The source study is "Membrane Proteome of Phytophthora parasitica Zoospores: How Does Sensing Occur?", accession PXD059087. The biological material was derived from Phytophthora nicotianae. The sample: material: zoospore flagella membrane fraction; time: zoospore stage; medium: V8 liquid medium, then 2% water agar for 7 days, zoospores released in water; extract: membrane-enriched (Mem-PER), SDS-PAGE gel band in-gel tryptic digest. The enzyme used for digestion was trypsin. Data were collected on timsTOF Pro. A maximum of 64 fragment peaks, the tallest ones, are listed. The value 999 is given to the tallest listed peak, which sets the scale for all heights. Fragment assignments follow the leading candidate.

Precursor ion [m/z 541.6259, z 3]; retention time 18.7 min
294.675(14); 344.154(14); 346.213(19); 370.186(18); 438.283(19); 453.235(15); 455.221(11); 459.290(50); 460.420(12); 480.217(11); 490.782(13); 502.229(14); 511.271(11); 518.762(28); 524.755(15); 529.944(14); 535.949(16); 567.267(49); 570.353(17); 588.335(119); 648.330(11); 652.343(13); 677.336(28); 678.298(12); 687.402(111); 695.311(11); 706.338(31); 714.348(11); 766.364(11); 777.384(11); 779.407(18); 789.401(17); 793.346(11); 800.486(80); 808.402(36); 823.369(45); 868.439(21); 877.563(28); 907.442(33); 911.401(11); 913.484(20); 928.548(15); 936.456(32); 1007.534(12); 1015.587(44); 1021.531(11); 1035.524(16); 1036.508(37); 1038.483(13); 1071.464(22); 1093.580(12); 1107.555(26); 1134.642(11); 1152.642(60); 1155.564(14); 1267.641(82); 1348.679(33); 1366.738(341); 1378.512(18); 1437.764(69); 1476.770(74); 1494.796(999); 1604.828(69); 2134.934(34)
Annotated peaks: y3 +AQK 346.213; y4 +L 459.290; y5 +E 588.335; y5(2+) 294.675; y6 +V 687.402; y7 +L 800.486; y8 +Q 928.548; y9 +S 1015.587; y10 +H 1152.642; y11 +D 1267.641; y12 +V 1366.738; y13 +A 1437.764; y14 +G 1494.796; b8 695.311; b9 +Q 823.369; b10 +L 936.456; b11 +V 1035.524; b14 +ELA 1348.679; b15 +Q 1476.770; y10-H2O 1134.642; a11 1007.534; precursor-NH3(3+) 535.949
Possible sequences:
1. GAGAVDHSQLVELAQK (prob. 99%)
Modified residues: none
Chemical formula: C69H115N21O24
Precursor mass error: +8.3 ppm
Matched intensity: 73%
From protein: mitochondrial processing peptidase (AM587_10010230, W2LCI8)
Position in protein: 221-236
Species: Phytophthora nicotianae
Precursor neutral mass: 1621.856 Da